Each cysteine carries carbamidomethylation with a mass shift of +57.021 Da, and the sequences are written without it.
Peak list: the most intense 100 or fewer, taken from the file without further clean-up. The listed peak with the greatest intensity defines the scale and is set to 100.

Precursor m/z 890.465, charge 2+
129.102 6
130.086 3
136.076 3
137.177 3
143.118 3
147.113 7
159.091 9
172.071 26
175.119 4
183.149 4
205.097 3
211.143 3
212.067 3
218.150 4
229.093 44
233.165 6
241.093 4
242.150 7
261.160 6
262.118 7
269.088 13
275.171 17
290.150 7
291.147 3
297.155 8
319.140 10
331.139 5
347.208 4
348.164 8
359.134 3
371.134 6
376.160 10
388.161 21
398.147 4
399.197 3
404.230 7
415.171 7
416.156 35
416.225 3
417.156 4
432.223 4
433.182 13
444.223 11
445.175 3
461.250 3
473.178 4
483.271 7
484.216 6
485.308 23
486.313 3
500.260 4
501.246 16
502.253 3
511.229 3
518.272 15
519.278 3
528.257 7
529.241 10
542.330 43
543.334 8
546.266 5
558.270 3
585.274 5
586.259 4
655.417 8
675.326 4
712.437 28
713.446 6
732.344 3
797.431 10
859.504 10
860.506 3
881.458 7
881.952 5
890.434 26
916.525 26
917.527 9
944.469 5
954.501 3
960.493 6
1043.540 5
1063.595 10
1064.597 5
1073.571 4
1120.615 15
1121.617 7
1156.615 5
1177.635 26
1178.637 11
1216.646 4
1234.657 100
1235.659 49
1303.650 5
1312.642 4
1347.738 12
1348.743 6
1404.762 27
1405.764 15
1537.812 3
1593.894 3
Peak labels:
ion	m/z
y1 +K	147.113
y2 +A	218.150
y3 +G	275.171
y5 +PL	485.308
y6 +G	542.330
y7 +L	655.417
y8 +G	712.437
y9 +F	859.504
y10 +G	916.525
y11 +F	1063.595
y12 +G	1120.615
y13 +G	1177.635
y14 +G	1234.657
y15 +I	1347.738
y16 +G	1404.762
b2 +NG	172.071
b3 +G	229.093
b4 +F	376.160
b5 +G	433.182
b6 +I	546.266
y1-H2O	129.102
y1-NH3	130.086
b3-NH3	212.067
b4-NH3	359.134
b5-H2O	415.171
b5-NH3	416.156
b6-H2O	528.257
b6-NH3	529.241
b7-H2O	585.274
b7-NH3	586.259
a4	348.164
a6	518.272
precursor-H2O^2	881.458
int(PL-CO)	183.149
int(GF)	205.097
int(PL)	211.143
int(LGA)	242.150
int(GGF)	262.118
int(GGFG)	319.140
b5-NH3 M+1	417.156
y5 M+1	486.313
a6 M+1	519.278
y6 M+1	543.334
y8 M+1	713.446
y9 M+1	860.506
precursor-H2O^2 M+1	881.952
y10 M+1	917.527
y11 M+1	1064.597
y12 M+1	1121.617
y13 M+1	1178.637
y14 M+1	1235.659
y15 M+1	1348.743
y16 M+1	1405.764
Suggested sequence: NGGFGIGGGFGFGLGPLGAK (confident)
Modifications: none; Cleavages seen: 17 of 19; Source protein: Uncharacterized protein (PSYICH_LOCUS5997, A0A9P0CJY5); Position in protein: 171-190; Species: Psylliodes chrysocephalus

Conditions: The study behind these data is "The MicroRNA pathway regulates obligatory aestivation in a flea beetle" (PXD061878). The sample derives from Psylliodes chrysocephalus. Sample conditions: material: whole body, adult females (pool of 4). The digest was prepared with trypsin. Data were collected with HCD fragmentation on Q Exactive.